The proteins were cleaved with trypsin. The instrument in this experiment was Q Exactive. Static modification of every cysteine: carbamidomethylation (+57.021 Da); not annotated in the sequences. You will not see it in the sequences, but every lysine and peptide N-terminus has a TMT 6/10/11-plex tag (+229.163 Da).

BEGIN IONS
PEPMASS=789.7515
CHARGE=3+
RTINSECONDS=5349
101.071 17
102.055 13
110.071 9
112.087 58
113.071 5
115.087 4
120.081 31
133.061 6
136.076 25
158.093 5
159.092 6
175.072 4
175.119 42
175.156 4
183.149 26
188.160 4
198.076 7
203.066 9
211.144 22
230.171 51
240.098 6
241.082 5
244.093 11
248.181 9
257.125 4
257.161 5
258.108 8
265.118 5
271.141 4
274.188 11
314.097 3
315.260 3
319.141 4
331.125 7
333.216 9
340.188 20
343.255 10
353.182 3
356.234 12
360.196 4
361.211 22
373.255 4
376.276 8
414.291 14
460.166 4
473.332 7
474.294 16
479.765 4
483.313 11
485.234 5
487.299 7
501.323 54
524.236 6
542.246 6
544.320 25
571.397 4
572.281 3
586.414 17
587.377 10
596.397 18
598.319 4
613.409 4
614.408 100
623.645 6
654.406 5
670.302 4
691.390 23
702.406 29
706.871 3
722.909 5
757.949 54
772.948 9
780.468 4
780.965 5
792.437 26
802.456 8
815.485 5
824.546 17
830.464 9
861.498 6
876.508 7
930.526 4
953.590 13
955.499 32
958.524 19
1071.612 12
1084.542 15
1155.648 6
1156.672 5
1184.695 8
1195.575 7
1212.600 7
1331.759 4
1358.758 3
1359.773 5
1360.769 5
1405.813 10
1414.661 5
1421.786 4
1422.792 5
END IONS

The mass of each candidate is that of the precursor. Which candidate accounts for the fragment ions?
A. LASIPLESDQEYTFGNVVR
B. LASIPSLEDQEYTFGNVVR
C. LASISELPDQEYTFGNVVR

Candidate A. Matched b and y ions per candidate: 18 for A, 15 for B and 15 for C.

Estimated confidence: confident
Fragment assignments: 614.41 -> b4, 112.09 -> imm(R-17), 501.32 -> b3, 230.17 -> intact tag, 175.12 -> y1, 955.50 -> y8, 120.08 -> imm(F), 183.15 -> internal IP-28, 792.44 -> y7, 136.08 -> imm(Y), 544.32 -> y5, 691.39 -> y6, 211.14 -> internal IP, 340.19 -> internal PLE, 596.40 -> b4-18, 586.41 -> a4, 101.07 -> imm(Q), 824.55 -> b6, 1084.54 -> y9, 414.29 -> b2, 102.06 -> imm(E), 953.59 -> b7, 356.23 -> y3-17, 274.19 -> y2, 244.09 -> internal DQ, 483.31 -> b3-18, 343.26 -> b1, 203.07 -> internal SD, 258.11 -> internal QE, 331.13 -> internal SDQ, 473.33 -> a3, 1212.60 -> y10, 1195.58 -> y10-17, 487.30 -> y4, 542.25 -> internal PLESD, 1155.65 -> b9, 240.10 -> internal QE-18, 257.16 -> y2-17, 1414.66 -> y12, 158.09 -> y1-17, 265.12 -> internal YT, 175.07 -> internal SD-28, 670.30 -> internal PLESDQ, 271.14 -> internal GNV, 373.26 -> y3, 319.14 -> internal FGN, 460.17 -> internal ESDQ, 315.26 -> a1